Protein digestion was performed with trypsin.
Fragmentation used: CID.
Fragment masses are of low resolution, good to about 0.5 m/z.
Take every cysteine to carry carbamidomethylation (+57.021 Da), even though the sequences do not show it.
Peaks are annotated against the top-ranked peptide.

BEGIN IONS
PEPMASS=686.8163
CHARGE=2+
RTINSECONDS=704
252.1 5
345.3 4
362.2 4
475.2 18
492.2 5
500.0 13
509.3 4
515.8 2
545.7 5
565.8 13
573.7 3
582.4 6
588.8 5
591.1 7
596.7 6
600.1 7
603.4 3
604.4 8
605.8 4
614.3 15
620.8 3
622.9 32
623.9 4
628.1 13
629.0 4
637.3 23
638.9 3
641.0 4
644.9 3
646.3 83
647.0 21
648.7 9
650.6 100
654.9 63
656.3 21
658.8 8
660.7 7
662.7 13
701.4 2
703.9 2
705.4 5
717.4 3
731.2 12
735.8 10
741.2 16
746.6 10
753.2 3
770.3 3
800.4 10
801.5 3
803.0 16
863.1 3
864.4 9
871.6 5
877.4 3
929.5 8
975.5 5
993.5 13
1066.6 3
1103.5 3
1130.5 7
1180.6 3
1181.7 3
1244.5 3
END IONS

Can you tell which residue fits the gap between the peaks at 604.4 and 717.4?
A residue mass of 113.1, that of leucine or isoleucine (L/I), matches the observed gap of 113.0.

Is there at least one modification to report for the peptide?
Yes, this peptide carries oxidation on M5.

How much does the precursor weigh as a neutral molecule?
It comes to 1371.618 Da, via (m/z − 1.00728) × 2.

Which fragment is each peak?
[(475.2, "y4"), (604.4, "y5 +E"), (717.4, "y6 +L"), (864.4, "y7 +M[+15.9949]"), (993.5, "y8 +E"), (1130.5, "y9 +H"), (565.8, "y9++"), (1244.5, "y10 +N"), (622.9, "y10++"), (509.3, "b4"), (656.3, "b5 +M[+15.9949]"), (975.5, "y8-H2O"), (362.2, "b3-H2O"), (492.2, "b4-NH3"), (1180.6, "b10-H2O")]

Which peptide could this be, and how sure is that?
KNHEM[+15.9949]LEGNER
How sure: secure, 99%

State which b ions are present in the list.
b4 and b5.

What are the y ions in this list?
y4, y5, y6, y7, y8, y9 and y10.

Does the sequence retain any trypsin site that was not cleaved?
The chain stayed uncut after K1, which makes 1.